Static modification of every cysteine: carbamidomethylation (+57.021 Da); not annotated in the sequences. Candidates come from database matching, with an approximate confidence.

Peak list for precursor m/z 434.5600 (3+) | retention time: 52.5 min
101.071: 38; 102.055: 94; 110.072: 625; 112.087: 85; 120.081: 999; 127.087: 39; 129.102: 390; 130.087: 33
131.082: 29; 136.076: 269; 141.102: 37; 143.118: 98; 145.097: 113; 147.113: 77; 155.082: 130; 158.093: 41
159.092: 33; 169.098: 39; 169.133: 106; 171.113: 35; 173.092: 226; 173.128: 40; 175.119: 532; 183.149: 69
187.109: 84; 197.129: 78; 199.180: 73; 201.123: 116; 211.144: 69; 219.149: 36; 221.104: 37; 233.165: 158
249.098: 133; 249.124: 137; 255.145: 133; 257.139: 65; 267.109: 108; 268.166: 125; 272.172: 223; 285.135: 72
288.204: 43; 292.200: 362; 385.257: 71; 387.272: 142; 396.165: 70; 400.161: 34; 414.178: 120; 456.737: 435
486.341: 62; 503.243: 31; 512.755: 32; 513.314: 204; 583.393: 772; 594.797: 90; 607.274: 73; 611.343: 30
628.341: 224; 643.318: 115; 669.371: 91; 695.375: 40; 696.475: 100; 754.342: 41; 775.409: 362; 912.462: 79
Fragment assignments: y1 at 175.119; y2 at 272.172; y3 at 385.257; y4 at 513.314; y5 at 628.341; y6 at 775.409; y7 at 912.462; y7(2+) at 456.737; y9(2+) at 594.797; y1-17 at 158.093; y2-17 at 255.145; a2 at 233.165; int LP-28 at 183.149; int LP at 211.144; int EH-18 at 249.098; int HF-28 at 257.139; int EH at 267.109; int HF at 285.135; int FEH-18 at 396.165; int HFD at 400.161; int FEH at 414.178; Imm-Q at 101.071; Imm-E at 102.055; Imm-H at 110.072; Imm-R-17 at 112.087; Imm-F at 120.081
Call: IFEHFDQLPR
Confidence in the match: confident
Modified residues: none; Molecular formula: C61H88N16O16; Theoretical neutral mass: 1300.6564 Da; Precursor mass error: +1.3 ppm; Bonds covered: 8 of 9; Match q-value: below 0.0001; Precursor neutral mass: 1300.658 Da; Residues whose order the peaks leave open: F2-E3

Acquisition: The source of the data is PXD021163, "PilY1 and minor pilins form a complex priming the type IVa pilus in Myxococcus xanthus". Source species: Myxococcus xanthus DK 1622. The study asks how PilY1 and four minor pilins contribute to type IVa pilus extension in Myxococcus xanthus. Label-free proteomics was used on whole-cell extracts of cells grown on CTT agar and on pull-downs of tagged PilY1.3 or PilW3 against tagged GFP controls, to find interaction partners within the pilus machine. Sample conditions: strain: DK1622 derivative. The sample was digested using trypsin. The instrument was Q Exactive.